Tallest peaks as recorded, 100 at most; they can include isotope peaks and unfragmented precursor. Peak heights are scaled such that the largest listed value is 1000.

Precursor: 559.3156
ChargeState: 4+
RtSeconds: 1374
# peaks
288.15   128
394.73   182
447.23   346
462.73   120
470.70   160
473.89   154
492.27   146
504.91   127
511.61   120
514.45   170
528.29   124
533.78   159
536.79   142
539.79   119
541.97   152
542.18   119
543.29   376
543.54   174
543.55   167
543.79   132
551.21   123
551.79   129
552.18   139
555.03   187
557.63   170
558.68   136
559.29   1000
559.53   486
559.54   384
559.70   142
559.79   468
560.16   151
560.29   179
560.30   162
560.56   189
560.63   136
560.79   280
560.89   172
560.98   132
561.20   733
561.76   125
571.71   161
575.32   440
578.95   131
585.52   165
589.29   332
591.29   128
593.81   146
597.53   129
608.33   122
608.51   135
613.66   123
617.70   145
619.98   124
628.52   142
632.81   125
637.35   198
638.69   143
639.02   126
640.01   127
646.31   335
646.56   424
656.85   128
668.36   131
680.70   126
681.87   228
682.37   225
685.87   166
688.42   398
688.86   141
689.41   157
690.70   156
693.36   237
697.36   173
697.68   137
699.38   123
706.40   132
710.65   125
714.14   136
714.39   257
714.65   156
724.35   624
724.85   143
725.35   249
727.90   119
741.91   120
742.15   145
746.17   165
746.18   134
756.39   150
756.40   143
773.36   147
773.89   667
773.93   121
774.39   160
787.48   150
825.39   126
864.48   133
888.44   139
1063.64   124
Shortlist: {"FAVRDM(ox)RQTVAVGVIKSVNK": 0.99}
Modifications: oxidation on M6; Molecular formula: C97H168N30O28S; Backbone bonds with an ion: 6 of 19; Neutral mass: 2233.233 Da; Residues the ladder does not order: F1-D5, M6-A11, V12-G13, S17-K20
Annotation:
mz,ion
447.23,y(4)+
575.32,y(5)+
688.42,y(6)+
787.48,y(7)+
589.29,b(5)+
646.56,b(11)++
724.35,b(13)++
773.89,b(14)++

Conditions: The biological source of the sample is Euglena gracilis. Guanidine lysis, reduction/alkylation, methanol/chloroform precipitation, Trypsin/Lys-C digestion; K-epsilon-GG peptide immunoaffinity enrichment; nanoElute 2 LC with timsTOF HT, 60 min DDA, FragPipe search. Experimental condition: strain: NIES-48; material: cells; treatment: anaerobic (sealed, dark, no shaking, 2 days); medium: nitrogen-free modified Cramer-Myers medium pH 3.5; extract: K-epsilon-GG ubiquitin remnant peptide enrichment; method: timsTOF HT, 60 min gradient, DDA. Protein digestion was performed with trypsin. Fragment m/z values are accurate only to about 0.5.